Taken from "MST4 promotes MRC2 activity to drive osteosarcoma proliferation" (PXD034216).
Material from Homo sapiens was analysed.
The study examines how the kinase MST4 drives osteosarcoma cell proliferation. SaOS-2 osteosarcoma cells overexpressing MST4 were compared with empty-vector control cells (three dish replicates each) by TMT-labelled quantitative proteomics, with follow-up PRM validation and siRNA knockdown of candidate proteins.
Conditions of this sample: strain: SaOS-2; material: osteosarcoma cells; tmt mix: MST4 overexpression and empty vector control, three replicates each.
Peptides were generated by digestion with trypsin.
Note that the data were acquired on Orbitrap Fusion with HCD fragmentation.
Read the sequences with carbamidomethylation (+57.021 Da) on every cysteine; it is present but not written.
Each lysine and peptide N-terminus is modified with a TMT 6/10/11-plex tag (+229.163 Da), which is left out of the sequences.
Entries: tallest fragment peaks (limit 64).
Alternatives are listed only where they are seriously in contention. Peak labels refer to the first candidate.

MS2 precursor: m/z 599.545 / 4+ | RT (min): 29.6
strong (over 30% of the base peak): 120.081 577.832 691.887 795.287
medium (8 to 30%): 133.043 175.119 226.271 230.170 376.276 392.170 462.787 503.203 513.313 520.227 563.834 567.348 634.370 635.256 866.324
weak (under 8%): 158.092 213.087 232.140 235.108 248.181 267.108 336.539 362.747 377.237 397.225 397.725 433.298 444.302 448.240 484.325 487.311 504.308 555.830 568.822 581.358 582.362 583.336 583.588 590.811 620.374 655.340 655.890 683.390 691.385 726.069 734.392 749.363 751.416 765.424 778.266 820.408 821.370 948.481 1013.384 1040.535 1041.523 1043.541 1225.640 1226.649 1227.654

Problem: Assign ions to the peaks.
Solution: 120.081 immonium F | 133.043 immonium C(cam) | 158.092 y1-NH3+ | 175.119 y1+ | 230.170 cleaved tag | 232.140 y2+ | 362.747 b2++ | 392.170 y3+ | 462.787 b4++ | 503.203 y4-NH3+ | 504.308 b5-H2O++ | 513.313 b5++ | 520.227 y4+ | 568.822 b6-H2O++ | 577.832 b6++ | 634.370 b7++ | 635.256 y5+ | 691.887 b8++ | 765.424 b9++ | 778.266 y6-NH3+ | 795.287 y6+ | 866.324 y7+ | 1013.384 y8+

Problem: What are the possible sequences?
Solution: HKAETELDFACDQCGR, probability 0.99

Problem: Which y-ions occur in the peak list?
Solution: y1, y2, y3, y4, y5, y6, y7 and y8.

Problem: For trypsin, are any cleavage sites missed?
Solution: 1, after K2.

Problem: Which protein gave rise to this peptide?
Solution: Zinc finger protein 276 (ZNF276, Q8N554), residues 546 to 561.